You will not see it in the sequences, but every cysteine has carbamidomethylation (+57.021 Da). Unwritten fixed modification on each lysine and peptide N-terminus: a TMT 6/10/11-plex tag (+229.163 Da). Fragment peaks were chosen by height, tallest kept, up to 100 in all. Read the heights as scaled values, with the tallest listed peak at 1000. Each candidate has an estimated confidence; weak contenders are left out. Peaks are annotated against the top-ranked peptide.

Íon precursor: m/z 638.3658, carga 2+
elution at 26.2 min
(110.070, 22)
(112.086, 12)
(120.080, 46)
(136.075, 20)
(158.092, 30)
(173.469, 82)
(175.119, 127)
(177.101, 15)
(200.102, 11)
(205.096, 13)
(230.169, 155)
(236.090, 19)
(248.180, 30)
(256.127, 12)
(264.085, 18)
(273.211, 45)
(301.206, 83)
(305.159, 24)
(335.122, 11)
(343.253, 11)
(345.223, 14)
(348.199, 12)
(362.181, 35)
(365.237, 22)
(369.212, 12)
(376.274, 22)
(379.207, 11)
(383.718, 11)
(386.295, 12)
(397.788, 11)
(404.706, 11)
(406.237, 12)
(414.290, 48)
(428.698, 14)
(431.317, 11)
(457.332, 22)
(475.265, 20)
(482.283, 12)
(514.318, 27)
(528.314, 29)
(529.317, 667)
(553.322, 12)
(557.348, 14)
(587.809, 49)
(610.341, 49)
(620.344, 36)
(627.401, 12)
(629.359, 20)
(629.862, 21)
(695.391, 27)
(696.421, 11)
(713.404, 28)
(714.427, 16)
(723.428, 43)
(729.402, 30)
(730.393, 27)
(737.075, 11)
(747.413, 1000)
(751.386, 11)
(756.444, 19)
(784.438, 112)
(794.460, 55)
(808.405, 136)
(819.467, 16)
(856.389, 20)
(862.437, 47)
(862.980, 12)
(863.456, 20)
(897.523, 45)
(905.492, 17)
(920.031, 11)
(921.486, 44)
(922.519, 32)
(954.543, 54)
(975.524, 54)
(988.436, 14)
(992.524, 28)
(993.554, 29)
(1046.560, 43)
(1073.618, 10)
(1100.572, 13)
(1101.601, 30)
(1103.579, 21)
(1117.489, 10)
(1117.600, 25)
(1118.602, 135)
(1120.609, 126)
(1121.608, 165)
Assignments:
* 175.119 = y1 +R
* 379.207 = y3 +GF
* 747.413 = y7
* 862.437 = y8 +D
* 975.524 = y9 +L
* 301.206 = b1 +A
* 414.290 = b2 +L
* 529.317 = b3 +D
* 713.404 = b5 +PS
* 784.438 = b6 +A
* 897.523 = b7 +L
* 954.543 = b8 +G
* 1101.601 = b9 +F
* 158.092 = y1-NH3
* 305.159 = y2-NH3
* 362.181 = y3-NH3
* 475.265 = y4-NH3
* 729.402 = y7-H2O
* 730.393 = y7-NH3
* 695.391 = b5-H2O
* 273.211 = a1
* 386.295 = a2
* 756.444 = a6
* 1073.618 = a9
* 629.359 = precursor-H2O²⁺
* 177.101 = GF-CO internal
* 205.096 = GF internal
* 256.127 = PSA internal
* 369.212 = PSAL internal
* 112.086 = imm R-NH3
* 120.080 = imm F
* 230.169 = intact tag
* 629.862 = precursor-H2O²⁺ M+1
Shortlist:
* ALDPSALGFR, high, 99%
Mods: only the fixed ones
Monoisotopic mass: 1274.7186 Da
Mass error: -1.2 ppm
Matched intensity: 63%
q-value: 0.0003
Another precursor seems to contribute: STTTMGLAQALGAHLGR [z=3] - y3 345.223, y4 482.283, y5 553.322, y6 610.341, b4 620.344, y7 723.428, b5 751.386, y8 794.460, b6 808.405, b7 921.486, y9 922.519, b8 992.524, y10 993.554

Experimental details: The sample was taken from Thermochaetoides thermophila. Experimental condition: strain: CGMCC 3.17990; material: mycelium; medium: CCM medium; time: 3 days growth; temperature: 30, 50 and 55 °C mixed in one TMT set; fraction: 18. The digesting enzyme was trypsin. Instrument and fragmentation method: Q Exactive Plus, HCD.